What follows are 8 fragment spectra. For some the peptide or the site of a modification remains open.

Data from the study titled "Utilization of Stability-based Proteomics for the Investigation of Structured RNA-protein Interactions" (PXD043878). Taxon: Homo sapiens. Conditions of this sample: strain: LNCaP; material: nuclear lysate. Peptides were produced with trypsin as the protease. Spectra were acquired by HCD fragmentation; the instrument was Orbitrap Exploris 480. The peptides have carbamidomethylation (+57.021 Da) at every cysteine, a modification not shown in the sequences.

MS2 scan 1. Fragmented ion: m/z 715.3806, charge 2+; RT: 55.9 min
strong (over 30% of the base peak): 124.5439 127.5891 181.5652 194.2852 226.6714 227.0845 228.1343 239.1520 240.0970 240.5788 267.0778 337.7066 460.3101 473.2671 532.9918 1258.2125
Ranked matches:
1. VQQQEDEITVLK - 0.45
Fragment matches: b2 228.1343, y4 460.3101

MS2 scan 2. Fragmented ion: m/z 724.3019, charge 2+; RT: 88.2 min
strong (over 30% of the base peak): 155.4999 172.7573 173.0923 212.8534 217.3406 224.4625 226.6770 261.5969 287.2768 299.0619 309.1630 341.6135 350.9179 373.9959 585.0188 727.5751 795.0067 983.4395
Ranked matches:
1. DDSFDSLDSFGSR - 0.60
Fragment matches: y9 983.4395

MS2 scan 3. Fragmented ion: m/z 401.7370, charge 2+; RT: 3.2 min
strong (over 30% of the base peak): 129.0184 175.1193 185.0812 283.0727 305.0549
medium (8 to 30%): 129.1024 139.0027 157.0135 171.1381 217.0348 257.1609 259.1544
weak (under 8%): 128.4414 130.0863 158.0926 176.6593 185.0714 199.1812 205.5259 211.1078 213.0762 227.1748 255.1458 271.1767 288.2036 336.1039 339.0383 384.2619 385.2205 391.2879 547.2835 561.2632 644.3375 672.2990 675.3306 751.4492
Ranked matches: no peptide assigned

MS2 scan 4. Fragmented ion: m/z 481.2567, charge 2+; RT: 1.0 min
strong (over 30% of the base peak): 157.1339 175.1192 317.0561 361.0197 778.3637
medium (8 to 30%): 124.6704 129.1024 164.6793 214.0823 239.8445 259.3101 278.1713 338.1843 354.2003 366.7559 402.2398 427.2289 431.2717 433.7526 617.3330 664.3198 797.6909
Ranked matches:
1. KSEEGKQR - 0.45
Fragment matches: y1 175.1192, y3 431.2717, y5 617.3330

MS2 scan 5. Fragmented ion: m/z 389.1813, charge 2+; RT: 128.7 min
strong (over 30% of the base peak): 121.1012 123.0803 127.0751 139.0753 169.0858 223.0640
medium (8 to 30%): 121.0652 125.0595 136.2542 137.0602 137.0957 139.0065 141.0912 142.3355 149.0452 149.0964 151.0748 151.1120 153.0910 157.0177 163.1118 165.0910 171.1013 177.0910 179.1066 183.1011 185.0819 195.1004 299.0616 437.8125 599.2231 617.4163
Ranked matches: no confident match

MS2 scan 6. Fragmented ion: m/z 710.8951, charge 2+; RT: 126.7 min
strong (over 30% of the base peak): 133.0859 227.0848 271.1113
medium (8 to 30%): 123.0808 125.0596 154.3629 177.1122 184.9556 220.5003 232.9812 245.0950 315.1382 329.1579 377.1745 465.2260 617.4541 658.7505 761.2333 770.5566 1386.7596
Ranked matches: no peptide assigned

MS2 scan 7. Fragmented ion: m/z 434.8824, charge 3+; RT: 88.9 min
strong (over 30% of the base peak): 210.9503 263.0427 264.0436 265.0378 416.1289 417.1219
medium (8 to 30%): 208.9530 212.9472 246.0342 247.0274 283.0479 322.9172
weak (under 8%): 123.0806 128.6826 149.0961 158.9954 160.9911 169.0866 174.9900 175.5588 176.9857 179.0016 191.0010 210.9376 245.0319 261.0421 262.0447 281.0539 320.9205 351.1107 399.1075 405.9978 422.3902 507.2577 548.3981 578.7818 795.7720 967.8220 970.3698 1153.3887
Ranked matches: unidentified

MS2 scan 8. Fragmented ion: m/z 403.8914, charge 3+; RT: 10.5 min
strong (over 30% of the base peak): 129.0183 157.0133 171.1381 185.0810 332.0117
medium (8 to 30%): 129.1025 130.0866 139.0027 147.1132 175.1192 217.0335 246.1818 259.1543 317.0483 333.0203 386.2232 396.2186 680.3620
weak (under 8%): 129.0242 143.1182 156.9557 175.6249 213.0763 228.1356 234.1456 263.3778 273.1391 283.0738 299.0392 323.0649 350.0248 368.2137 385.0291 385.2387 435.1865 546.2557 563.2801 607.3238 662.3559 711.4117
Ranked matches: no confident match